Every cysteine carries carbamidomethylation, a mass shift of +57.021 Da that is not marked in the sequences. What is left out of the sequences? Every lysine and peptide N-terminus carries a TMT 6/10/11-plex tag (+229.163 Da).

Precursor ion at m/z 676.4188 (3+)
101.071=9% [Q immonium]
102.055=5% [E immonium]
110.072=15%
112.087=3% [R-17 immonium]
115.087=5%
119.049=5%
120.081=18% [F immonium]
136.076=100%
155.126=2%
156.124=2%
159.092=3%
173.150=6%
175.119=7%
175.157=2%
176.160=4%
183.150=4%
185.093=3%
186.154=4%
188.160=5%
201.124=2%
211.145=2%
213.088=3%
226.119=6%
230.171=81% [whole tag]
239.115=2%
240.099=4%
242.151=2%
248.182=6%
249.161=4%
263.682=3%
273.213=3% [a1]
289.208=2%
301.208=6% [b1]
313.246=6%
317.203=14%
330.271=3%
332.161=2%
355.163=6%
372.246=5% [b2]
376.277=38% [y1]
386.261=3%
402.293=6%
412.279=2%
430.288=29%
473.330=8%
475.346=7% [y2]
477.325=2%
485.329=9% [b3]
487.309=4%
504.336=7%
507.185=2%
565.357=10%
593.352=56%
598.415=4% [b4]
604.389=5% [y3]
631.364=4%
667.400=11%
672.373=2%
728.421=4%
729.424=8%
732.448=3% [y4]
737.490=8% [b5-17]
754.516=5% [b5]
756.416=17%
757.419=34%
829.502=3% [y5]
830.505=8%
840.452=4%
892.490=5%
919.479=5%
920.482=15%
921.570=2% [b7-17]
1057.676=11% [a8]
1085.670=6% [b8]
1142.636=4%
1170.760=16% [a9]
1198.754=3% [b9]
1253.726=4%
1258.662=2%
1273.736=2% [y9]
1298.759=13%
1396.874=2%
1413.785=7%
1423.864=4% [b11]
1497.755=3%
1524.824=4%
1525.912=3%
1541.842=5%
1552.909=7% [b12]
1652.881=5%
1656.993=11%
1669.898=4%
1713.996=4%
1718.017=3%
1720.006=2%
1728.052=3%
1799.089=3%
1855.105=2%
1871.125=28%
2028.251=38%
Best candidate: AALLRPSFIPQEVK [very strong]
Chemical formula: C89[13C]8H161N21[15N]2O23; Precursor mass error: +0.0 ppm; Bond coverage: 11 of 13; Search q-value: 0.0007; Taxon: Homo sapiens; Precursor neutral mass: 2026.235 Da; Residues the ladder does not order: P6-F8

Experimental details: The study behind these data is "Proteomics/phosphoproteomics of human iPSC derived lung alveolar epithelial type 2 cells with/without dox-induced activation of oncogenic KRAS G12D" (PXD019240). Sample source (organism): Homo sapiens. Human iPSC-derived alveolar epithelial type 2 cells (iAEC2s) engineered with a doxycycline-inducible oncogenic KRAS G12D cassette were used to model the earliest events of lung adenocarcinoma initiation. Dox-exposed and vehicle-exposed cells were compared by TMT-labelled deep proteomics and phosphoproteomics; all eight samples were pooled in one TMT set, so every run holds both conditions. Protease: trypsin. Recorded on Q Exactive HF-X. The peak lists were processed by MaxQuant, which moves fragments of known charge to their 1+ m/z.